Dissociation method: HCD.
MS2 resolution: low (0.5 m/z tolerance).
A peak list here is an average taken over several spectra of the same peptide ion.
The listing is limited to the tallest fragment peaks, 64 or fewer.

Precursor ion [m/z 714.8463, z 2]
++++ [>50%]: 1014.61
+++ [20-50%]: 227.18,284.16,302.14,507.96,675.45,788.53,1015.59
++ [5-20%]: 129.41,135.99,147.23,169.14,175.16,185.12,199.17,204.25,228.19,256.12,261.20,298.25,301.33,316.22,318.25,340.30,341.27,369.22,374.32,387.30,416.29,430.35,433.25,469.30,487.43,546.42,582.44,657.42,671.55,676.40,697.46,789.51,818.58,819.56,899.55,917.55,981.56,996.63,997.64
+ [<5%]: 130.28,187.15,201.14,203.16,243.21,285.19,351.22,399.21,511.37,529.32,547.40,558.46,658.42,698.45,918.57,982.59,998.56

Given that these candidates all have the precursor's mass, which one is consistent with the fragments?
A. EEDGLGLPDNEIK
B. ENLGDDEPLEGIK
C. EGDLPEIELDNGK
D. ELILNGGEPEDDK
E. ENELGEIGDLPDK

C fits best. The number of matched b and y ions is 3 for A, 4 for B, 13 for C, 5 for D and 1 for E.

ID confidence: very high
Labelled peaks: 1014.61 y9+ | 284.16 b3-H2O+ | 302.14 b3+ | 507.96 y9++ | 1015.59 y9+ isotope | 788.53 y7+ | 675.45 y6+ | 546.42 y5+ | 917.55 y8+ | 318.25 y3+ | 433.25 y4+ | 387.30 a4+ | 169.14 b2-H2O+ | 997.64 y9-NH3+ | 789.51 y7+ isotope | 204.25 y2+ | 301.33 y3-NH3+ | 416.29 y4-NH3+ | 657.42 y6-H2O+ | 676.40 y6+ isotope | 899.55 y8-H2O+ | 147.23 y1+ | 918.57 y8+ isotope | 529.32 y5-NH3+ | 547.40 y5+ isotope | 998.56 y9-NH3+ isotope